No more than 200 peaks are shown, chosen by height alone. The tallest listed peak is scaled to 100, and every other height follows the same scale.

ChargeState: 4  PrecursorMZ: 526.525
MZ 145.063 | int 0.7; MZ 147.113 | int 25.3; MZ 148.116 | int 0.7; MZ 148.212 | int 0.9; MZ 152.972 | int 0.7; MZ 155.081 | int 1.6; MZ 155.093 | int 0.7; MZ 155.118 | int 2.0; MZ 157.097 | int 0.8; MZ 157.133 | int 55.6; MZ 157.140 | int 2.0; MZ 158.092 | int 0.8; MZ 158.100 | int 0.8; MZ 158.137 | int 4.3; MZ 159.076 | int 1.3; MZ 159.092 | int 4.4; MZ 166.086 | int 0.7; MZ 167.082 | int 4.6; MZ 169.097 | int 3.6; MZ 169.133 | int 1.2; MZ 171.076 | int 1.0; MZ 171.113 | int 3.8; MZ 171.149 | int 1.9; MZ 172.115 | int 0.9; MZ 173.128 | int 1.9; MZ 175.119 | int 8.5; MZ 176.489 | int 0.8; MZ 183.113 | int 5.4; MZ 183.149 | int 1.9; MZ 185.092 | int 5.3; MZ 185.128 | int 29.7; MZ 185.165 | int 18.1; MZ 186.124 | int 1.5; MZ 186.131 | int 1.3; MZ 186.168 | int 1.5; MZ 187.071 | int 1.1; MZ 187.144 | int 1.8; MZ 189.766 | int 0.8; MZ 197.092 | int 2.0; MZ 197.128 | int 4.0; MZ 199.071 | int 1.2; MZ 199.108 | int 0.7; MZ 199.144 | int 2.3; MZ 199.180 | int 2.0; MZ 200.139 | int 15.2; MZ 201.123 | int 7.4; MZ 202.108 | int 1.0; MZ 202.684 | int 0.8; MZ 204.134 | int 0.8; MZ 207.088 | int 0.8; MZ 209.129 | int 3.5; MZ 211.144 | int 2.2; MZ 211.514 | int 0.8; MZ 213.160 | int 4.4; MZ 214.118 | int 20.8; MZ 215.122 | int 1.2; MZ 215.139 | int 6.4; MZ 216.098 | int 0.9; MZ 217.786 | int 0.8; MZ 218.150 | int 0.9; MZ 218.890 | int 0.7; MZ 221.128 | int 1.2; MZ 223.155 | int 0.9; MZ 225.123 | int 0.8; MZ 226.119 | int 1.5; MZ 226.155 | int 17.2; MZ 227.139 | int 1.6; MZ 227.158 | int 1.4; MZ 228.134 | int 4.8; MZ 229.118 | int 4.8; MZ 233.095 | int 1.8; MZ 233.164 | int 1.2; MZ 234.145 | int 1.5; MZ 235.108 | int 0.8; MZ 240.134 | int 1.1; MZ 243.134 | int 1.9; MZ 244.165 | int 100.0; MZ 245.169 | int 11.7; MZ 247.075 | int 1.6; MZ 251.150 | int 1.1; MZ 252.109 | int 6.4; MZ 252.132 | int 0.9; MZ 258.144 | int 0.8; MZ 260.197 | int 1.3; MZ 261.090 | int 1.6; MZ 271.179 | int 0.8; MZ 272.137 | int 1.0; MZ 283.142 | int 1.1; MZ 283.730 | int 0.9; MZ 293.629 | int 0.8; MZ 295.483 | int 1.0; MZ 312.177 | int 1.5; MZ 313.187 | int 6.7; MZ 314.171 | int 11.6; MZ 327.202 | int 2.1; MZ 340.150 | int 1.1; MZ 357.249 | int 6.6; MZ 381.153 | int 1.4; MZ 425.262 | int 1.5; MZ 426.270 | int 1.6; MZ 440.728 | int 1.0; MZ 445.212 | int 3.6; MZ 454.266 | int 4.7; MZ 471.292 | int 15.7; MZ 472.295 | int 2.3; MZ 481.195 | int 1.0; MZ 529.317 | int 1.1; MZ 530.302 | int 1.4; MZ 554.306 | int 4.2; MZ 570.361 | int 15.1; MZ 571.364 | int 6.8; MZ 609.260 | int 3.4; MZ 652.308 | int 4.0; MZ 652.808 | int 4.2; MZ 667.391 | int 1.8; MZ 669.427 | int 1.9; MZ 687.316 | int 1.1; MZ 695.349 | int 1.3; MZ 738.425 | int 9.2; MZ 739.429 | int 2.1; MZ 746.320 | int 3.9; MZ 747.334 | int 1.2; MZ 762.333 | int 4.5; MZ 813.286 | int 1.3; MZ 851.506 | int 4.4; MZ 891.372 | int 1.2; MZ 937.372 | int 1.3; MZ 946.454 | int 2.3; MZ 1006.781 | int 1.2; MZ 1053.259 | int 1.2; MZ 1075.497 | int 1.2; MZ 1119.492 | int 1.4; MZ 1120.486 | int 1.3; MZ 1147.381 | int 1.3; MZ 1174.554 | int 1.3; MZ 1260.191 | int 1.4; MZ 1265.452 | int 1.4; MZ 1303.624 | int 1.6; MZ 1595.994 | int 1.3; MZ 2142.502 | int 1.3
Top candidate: ALEMLHNHEIDMVVNIPK, 99%
Modified residues: none | Explained intensity: 70% | Backbone bonds with an ion: 13 of 17 | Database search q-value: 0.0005
Peak labels:
y1 147.113
y1 isotope 148.116
a2 157.133
int. VV-CO 171.149
int. IP-CO 183.149
b2 185.128
int. VN-CO 186.124
b2 isotope 186.131
int. VV 199.144
int. NI-CO 200.139
int. ID-CO 201.123
int. IP 211.144
int. VN 214.118
int. VN isotope 215.122
int. LE-CO 215.139
int. LH-CO 223.155
int. LE-H2O 225.123
y2-H2O 226.155
y2-NH3 227.139
y2-H2O isotope 227.158
int. NI 228.134
int. ID 229.118
int. EM-CO 233.095
int. LE 243.134
y2 244.165
y2 isotope 245.169
int. DM 247.075
int. LH 251.150
int. HN 252.109
int. EM 261.090
int. VVN 313.187
b3 314.171
int. VNI 327.202
y3 357.249
int. NHE 381.153
int. VVNI 426.270
b4 445.212
y4-NH3 454.266
y4 471.292
y4 isotope 472.295
y5 570.361
y5 isotope 571.364
b11 2+ 652.308
b11 2+ isotope 652.808
y6 669.427
b6 695.349
b8 946.454
b9 1075.497

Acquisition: The protein sample was treated with trypsin for digestion. The mass spectrometer used was Q Exactive, with HCD as the fragmentation method.